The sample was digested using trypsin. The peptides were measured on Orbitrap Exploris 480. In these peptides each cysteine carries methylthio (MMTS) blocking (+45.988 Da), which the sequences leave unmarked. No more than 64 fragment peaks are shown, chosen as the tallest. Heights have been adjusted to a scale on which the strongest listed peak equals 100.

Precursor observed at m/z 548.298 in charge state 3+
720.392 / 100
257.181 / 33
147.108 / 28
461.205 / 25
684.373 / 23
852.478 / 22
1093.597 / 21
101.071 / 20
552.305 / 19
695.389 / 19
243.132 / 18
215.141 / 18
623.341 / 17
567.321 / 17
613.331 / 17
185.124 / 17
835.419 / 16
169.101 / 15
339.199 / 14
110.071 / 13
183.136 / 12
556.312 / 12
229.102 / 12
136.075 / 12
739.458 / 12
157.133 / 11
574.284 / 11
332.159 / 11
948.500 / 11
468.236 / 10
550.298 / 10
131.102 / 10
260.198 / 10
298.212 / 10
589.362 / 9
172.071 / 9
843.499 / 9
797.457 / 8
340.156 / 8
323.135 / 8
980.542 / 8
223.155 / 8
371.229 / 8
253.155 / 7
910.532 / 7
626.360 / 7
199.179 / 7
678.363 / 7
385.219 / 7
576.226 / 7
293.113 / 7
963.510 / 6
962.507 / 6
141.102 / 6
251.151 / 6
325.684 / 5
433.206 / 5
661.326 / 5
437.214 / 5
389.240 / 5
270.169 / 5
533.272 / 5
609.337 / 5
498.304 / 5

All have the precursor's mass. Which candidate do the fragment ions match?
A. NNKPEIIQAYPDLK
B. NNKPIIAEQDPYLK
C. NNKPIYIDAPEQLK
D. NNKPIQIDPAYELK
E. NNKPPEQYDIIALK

NNKPIQIDPAYELK, option D.

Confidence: 0.99
Annotated peaks:
101.071	Imm-Q
136.075	Imm-Y
260.198	y2
332.159	internal-PAY
340.156	b3-NH3
371.229	y3-H2O
389.240	y3
437.214	b4-NH3
461.205	internal-PAYE
550.298	b5-NH3
552.305	y4
567.321	b5
574.284	internal-PAYEL
623.341	y5
678.363	b6-NH3
695.389	b6
720.392	y6
835.419	y7
948.500	y8